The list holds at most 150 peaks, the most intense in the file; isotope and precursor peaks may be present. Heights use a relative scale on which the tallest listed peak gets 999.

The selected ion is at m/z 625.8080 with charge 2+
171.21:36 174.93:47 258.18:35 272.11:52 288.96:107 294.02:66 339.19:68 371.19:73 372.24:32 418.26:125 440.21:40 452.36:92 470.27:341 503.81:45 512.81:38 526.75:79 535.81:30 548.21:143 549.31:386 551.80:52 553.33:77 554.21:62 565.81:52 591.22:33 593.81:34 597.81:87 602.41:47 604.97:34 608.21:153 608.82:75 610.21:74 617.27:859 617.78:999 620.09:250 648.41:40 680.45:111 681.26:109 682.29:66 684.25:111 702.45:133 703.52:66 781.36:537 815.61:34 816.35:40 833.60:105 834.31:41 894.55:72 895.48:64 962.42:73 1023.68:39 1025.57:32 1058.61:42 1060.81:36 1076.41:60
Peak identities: y2 +NR 288.96; y3 +E 418.26; y4 +M 549.31; y5 +M 680.45; y6 +T 781.36; y7 +L 894.55; y8 +E 1023.68; y9(2+) +A 548.21; b5 470.27; b7 +TM 702.45; b8 +M 833.60; b9 +E 962.42; y2-NH3 272.11; b4-H2O 339.19; b5-H2O 452.36; b6-H2O 553.33; b7-H2O 684.25; b10-H2O 1058.61; p-H2O(2+) 617.27; p-NH3(2+) 617.78; b7 isotope 703.52
Top hit: VGAELTMMENR (99%)
PTMs: none
Monoisotopic mass: 1249.5795 Da
Precursor error: +17.5 ppm
Bonds covered: 8 of 10
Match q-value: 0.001
Measured neutral mass: 1249.601 Da
Stretches of unproven order: V1-G2, N10-R11

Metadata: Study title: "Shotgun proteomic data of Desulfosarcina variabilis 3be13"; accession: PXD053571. Taxonomy: Desulfosarcina variabilis str. Montpellier. Cell pellets lysed in urea/thiourea, reduced, alkylated, trypsin digested in solution; nanoLC 240-min gradient, captive spray, amaZon speed ETD ion trap, positive mode, top 20 MS/MS. Digestion: trypsin. Recorded on Bruker Daltonics amaZon series. Low-resolution MS/MS; allow 0.5 m/z on fragment masses.